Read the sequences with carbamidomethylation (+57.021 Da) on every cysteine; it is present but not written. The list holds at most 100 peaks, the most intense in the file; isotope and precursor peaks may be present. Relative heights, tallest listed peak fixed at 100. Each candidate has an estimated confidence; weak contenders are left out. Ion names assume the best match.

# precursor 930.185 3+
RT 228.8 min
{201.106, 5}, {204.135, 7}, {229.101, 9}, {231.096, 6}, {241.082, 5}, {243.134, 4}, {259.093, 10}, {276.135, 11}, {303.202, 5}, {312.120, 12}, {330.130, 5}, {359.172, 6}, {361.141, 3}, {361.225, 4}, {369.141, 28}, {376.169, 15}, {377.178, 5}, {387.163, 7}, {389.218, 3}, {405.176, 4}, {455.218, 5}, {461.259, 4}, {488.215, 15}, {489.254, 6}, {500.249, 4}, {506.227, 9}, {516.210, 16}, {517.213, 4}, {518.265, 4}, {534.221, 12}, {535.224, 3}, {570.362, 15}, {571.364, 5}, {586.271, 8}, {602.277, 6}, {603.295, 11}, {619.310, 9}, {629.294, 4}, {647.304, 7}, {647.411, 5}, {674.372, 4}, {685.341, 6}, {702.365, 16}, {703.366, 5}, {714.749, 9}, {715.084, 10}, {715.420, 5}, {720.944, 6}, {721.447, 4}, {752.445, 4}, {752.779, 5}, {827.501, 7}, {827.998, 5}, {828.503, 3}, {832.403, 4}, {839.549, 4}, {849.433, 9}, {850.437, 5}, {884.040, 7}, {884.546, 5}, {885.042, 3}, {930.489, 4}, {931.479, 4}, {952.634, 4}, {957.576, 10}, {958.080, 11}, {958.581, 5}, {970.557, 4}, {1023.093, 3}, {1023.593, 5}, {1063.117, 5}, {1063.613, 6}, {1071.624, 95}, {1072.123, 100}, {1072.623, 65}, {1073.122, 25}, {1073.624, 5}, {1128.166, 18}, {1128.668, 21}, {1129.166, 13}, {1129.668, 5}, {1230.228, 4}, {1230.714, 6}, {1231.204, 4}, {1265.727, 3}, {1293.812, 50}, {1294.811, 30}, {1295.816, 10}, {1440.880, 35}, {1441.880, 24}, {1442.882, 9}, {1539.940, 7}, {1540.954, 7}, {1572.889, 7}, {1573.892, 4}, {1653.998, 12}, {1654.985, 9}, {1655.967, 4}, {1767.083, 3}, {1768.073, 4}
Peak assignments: 201.106 int(PM-CO), 204.135 y2+, 229.101 int(PM), 231.096 a2+, 241.082 b2-H2O+, 259.093 b2+, 276.135 int(AGF), 303.202 y3+, 312.120 b3-H2O+, 330.130 b3+, 369.141 b4-H2O+, 376.169 int(PMF), 389.218 int(AGFL), 405.176 int(EAGF), 489.254 int(FLPM), 506.227 a5+, 516.210 b5-H2O+, 517.213 b5-H2O+ isotope, 534.221 b5+, 535.224 b5+ isotope, 570.362 y6+, 571.364 y6+ isotope, 603.295 int(PMFLN), 619.310 a6+, 629.294 b6-H2O+, 647.304 b6+, 647.411 y12++, 702.365 int(PMFLNV), 703.366 int(PMFLNV) isotope, 720.944 y13++, 721.447 y13++ isotope, 827.501 y15++, 827.998 y15++ isotope, 828.503 y15++ 2nd isotope, 839.549 y8+, 884.040 y16++, 884.546 y16++ isotope, 885.042 y16++ 2nd isotope, 952.634 y9+, 957.576 y17++, 958.080 y17++ isotope, 958.581 y17++ 2nd isotope, 1023.093 y18++, 1023.593 y18++ isotope, 1063.117 y19-NH3++, 1063.613 y19-NH3++ isotope, 1071.624 y19++, 1072.123 y19++ isotope, 1072.623 y19++ 2nd isotope, 1073.122 y19++ 3rd isotope, 1128.166 y20++, 1128.668 y20++ isotope, 1129.166 y20++ 2nd isotope, 1129.668 y20++ 3rd isotope, 1265.727 y23++, 1293.812 y12+, 1294.811 y12+ isotope, 1295.816 y12+ 2nd isotope, 1440.880 y13+, 1441.880 y13+ isotope, 1442.882 y13+ 2nd isotope, 1539.940 y14+, 1540.954 y14+ isotope, 1653.998 y15+, 1767.083 y16+, 1768.073 y16+ isotope
Possible peptides: {"EEAGFLPMFLNVFPMLLRIPGLVGK": "99%"}
Modifications: none
Molecular formula: C133H210N30O31S2
Calculated monoisotopic mass: 2787.5220 Da
Explained intensity: 82%
Backbone bonds with an ion: 16 of 24
From protein: Cytochrome P450 (Cyp2d22, Q9JKY7)
Residues: 218-242
Species: Mus musculus
Order not shown by the fragments: G4-F5, P14-L16, R18-I19, P20-L22, G24-K25

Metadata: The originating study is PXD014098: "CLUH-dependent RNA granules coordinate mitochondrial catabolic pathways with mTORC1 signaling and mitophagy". The analysed material came from Mus musculus. Recorded for this sample: material: primary hepatocytes; genotype: liver-specific Cluh knockout. Digest: trypsin. Spectra were acquired by HCD fragmentation; the instrument was Q Exactive.